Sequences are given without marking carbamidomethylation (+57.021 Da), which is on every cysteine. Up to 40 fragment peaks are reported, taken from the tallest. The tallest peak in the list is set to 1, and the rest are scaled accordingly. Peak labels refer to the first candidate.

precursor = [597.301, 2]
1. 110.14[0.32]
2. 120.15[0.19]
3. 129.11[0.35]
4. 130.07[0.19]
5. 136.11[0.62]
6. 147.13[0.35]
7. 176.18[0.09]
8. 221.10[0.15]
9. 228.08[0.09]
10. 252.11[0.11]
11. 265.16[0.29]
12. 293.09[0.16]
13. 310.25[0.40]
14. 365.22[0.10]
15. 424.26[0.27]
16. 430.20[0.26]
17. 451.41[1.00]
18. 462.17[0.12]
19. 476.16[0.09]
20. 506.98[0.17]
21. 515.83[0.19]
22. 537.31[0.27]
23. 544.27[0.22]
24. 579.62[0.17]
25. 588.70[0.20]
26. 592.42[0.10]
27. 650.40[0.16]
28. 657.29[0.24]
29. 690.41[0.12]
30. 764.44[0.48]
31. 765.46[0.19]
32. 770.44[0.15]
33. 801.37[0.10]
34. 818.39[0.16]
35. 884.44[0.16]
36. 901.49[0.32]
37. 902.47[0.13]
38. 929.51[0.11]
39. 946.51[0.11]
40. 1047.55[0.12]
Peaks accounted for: y(1) = 147.13; y(2) = 310.25; y(3) = 424.26; y(4) = 537.31; y(5) = 650.40; y(6) = 764.44; y(7) = 901.49; y(7)(2+) = 451.41; b(2) = 293.09; b(3) = 430.20; b(4) = 544.27; b(5) = 657.29; b(6) = 770.44; b(7) = 884.44; b(8) = 1047.55; y(1)-18 = 129.11; a(2) = 265.16; immonium H = 110.14; y(6) M+1 = 765.46; y(7) M+1 = 902.47
Likeliest peptide: YEHNIINYK, 0.99
Modifications: none; Monoisotopic mass: 1192.5877 Da; Share of listed intensity explained: 65%; Bond coverage: 7 of 8; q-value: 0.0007; Precursor neutral mass: 1192.587 Da; Specificity: one end was not made by the enzyme

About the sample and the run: Source species: Homo sapiens. The sample: material: skeletal muscle biopsy; clinical group: healthy (no neuromuscular disorder); extract: whole tissue protein lysate, tryptic digest. enzyme=trypsin. Precursors were fragmented using HCD; instrument: Orbitrap Fusion Lumos. Fragment tolerance: 0.5 m/z.